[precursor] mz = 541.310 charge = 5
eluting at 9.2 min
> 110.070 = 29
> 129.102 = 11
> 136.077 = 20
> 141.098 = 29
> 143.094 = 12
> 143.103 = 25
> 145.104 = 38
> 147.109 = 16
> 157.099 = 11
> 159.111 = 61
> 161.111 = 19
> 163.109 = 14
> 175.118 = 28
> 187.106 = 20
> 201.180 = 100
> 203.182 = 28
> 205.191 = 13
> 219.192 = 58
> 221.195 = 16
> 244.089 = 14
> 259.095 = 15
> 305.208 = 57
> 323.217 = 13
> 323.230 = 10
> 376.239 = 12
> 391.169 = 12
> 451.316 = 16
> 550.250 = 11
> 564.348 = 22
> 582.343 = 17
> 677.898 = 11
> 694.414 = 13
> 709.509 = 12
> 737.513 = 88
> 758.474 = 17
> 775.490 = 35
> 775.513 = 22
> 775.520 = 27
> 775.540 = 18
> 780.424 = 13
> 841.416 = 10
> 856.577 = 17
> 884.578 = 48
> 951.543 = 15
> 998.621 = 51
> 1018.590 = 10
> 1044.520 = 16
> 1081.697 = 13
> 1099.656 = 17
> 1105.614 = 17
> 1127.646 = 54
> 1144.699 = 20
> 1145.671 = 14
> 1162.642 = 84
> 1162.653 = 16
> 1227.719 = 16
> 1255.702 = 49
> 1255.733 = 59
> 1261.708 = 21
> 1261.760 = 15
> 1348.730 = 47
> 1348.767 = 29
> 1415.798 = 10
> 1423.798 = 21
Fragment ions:
- 175.118: y(1)+
- 564.348: b(4)++
- 677.898: b(6)++
- 709.509: a(1)+
- 737.513: b(1)+
- 758.474: y(4)-NH3+
- 775.513: y(4)+
- 856.577: a(2)+
- 884.578: b(2)+
- 998.621: b(3)+
- 1018.590: y(6)+
- 1105.614: y(7)+
- 1127.646: b(4)+
- 1162.653: y(8)+
- 1227.719: a(5)+
- 1255.702: b(15)-H2O++
- 1255.733: b(5)+
- 1261.708: y(9)+
- 1348.767: y(10)+
- 1423.798: b(7)-H2O+
Plausible peptides:
- (+304.21)-K(+304.21)FNEQVSVGSNEPAK(+304.21)R 99%
Monoisotopic mass: 2701.5279 Da | Cleavages seen: 12 of 15 | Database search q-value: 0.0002 | Measured neutral mass: 2701.514 Da | Residues whose order the peaks leave open: N11-E12, P13-K15

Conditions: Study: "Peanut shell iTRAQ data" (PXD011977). Taxon: Arachis hypogaea. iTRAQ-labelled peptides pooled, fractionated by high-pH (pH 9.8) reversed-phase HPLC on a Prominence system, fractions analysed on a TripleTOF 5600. Sample details: run type: fraction series; material: shell; extract: high-pH reversed-phase peptide fraction; itraq channels: mixed treatment conditions. Digestion: trypsin. Data were collected on TripleTOF 5600.